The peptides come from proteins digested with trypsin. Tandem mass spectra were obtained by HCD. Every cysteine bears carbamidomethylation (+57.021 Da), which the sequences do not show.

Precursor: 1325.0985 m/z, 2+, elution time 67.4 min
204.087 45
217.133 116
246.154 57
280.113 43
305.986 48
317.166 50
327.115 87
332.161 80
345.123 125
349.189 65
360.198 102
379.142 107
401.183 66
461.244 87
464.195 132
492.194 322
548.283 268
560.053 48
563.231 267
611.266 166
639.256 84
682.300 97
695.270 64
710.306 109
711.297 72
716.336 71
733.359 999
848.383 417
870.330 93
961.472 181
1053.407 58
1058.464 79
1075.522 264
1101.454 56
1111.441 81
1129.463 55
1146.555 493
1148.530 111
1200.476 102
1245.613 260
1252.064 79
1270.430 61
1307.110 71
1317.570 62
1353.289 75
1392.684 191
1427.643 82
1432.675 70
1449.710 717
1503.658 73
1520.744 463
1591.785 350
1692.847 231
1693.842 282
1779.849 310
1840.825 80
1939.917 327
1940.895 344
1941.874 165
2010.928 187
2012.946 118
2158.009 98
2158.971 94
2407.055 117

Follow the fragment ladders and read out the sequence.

The precursor appears at m/z 1325.0985 with charge 2+; its neutral mass is 2648.182 Da.

The y series goes from the C-terminus, and its starting value is water plus a proton (19.018):
y2 246.154: +227.136 = tentatively A + R, or L/I + N, or Q + V, order unknown
y3 360.198: +114.044 = N
y4 461.244: +101.046 = T
y5 548.283: +87.039 = S
y7 733.359: +185.076 = tentatively A + N, or G + Q, order unknown
y8 848.383: +115.024 = D
y9 961.472: +113.089 = L/I
y10 1075.522: +114.050 = N
y11 1146.555: +71.033 = A
y12 1245.613: +99.058 = V
y13 1392.684: +147.071 = F
y14 1449.710: +57.026 = G
y15 1520.744: +71.034 = A
y16 1591.785: +71.041 = A
y17 1692.847: +101.062 = T
y19 1939.917: +247.070 = tentatively C(+57.02) + S, order unknown
y21 2158.009: +218.092 = tentatively A + F, or A + M(+15.99), or M + S, order unknown
How far from the last y ion to MH+? 491.18 = unidentified residues

Starting from a proton (1.007), the b series reads from the N-terminus:
b 332.161: +331.154 = unidentified residues
b 492.194: +160.033 = C(+57.02)
b 639.256: +147.062 = F
b 710.306: +71.050 = A
b 870.330: +160.024 = C(+57.02)
b 1129.463: +259.133 = tentatively K + M, order unknown
b 1503.658: +374.195 = unidentified residues

Between the cleavages of b 870.330 and y 1692.847, by the precursor mass: 87.02 = S

Combined: {331.154}CFACSTAAGFVANLD{185.076}STN{227.136}. These steps give only the mass of each gap. I and L are not distinguished.

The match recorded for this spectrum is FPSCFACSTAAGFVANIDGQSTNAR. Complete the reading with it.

FPS accounts for the 331.154 gap (calc. 331.153).
GQ accounts for the 185.076 gap (calc. 185.080).
AR accounts for the 227.136 gap (calc. 227.138).
Whole peptide: calculated 2648.175 Da, measured 2648.182.

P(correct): 0.99
Matched peaks: 246.15 y2 +AR | 360.20 y3 +N | 461.24 y4 +T | 548.28 y5 +S | 733.36 y7 +GQ | 848.38 y8 +D | 961.47 y9 +I | 1075.52 y10 +N | 1146.56 y11 +A | 1245.61 y12 +V | 1392.68 y13 +F | 1449.71 y14 +G | 1520.74 y15 +A | 1591.79 y16 +A | 1692.85 y17 +T | 1779.85 y18 +S | 1939.92 y19 +C | 2010.93 y20 +A | 2158.01 y21 +F | 332.16 b3 +FPS | 492.19 b4 +C | 639.26 b5 +F | 710.31 b6 +A | 870.33 b7 +C | 1129.46 b10 +STA | 1200.48 b11 +A | 1503.66 b14 +GFV | 716.34 y7-NH3 | 1432.68 y14-NH3 | 1111.44 b10-H2O | 217.13 a2 | 464.20 a4 | 611.27 a5 | 682.30 a6 | 1101.45 a10 | 327.12 internal-PSC-H2O | 345.12 internal-PSC | 379.14 internal-CFA | 563.23 internal-PSCFA | 1693.84 y17 isotope